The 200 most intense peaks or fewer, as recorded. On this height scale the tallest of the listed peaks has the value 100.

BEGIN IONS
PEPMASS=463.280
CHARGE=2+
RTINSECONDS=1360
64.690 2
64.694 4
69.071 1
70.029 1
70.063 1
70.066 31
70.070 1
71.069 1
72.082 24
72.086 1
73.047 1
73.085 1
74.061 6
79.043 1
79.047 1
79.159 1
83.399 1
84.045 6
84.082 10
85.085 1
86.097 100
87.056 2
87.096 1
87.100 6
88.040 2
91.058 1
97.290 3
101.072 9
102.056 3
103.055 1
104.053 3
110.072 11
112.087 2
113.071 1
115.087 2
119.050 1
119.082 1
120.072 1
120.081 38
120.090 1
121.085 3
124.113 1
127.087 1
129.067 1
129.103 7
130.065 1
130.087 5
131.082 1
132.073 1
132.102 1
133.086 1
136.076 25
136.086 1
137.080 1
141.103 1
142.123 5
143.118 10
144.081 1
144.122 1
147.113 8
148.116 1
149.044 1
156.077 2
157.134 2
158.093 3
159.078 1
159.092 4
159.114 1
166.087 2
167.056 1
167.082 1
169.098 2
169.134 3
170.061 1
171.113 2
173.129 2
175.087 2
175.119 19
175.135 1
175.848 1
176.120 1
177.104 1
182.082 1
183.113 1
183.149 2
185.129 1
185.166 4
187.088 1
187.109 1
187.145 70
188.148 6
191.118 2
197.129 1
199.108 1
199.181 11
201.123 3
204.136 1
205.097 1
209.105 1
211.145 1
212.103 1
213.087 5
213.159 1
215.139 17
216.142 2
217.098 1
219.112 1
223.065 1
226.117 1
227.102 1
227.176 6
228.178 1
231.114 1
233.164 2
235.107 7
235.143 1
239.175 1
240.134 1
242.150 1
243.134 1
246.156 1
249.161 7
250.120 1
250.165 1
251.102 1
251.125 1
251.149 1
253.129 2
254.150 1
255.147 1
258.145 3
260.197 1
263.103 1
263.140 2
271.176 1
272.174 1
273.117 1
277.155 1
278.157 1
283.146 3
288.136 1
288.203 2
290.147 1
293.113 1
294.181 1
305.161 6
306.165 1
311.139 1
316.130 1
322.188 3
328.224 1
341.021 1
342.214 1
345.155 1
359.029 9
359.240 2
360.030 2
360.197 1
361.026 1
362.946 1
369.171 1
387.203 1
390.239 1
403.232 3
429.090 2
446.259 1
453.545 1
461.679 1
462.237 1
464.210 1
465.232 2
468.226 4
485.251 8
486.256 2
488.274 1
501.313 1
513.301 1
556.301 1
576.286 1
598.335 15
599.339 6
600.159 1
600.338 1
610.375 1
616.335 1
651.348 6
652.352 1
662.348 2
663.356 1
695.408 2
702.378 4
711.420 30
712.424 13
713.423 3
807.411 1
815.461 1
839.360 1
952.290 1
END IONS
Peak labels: 74.061 is a1 | 86.097 is imm(L/I) | 87.100 is imm(L/I) iso1 | 112.087 is imm(R-NH3) | 120.081 is imm(F) | 121.085 is imm(F) iso1 | 136.076 is imm(Y) | 137.080 is imm(Y) iso1 | 158.093 is y1-NH3 | 175.119 is y1 | 176.120 is y1 iso1 | 187.145 is a2 | 188.148 is a2 iso1 | 197.129 is b2-H2O | 199.181 is II-CO internal | 215.139 is b2 | 216.142 is b2 iso1 | 227.176 is II internal | 228.178 is II internal iso1 | 249.161 is LY-CO internal | 250.165 is LY-CO internal iso1 | 277.155 is LY internal | 283.146 is YF-CO internal | 305.161 is y2-NH3 | 306.165 is y2-NH3 iso1 | 311.139 is YF internal | 322.188 is y2 | 328.224 is b3 | 390.239 is ILY internal | 468.226 is y3-NH3 | 485.251 is y3 | 486.256 is y3 iso1 | 598.335 is y4 | 599.339 is y4 iso1 | 600.338 is y4 iso2 | 711.420 is y5 | 712.424 is y5 iso1 | 713.423 is y5 iso2
Candidates:
1. TIILYFR, probability 98%
Modified residues: none
Formula: C46H72N10O10
Intensity explained: 58%
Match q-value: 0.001
From protein: Protein 4.2 (EPB42, P16452)
Residues: 40-46
Organism: Homo sapiens
Precursor neutral mass: 924.545 Da

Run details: The sample analysed here came from Homo sapiens. Conditions of this sample: material: cerebral thrombus; clinical group: acute ischemic stroke with large vessel occlusion; treatment: mechanical thrombectomy; extract: gel portion 130-40 kDa, in-gel tryptic digest. For digestion, trypsin was used. Peptides were fragmented with HCD and the spectra were recorded on Q Exactive.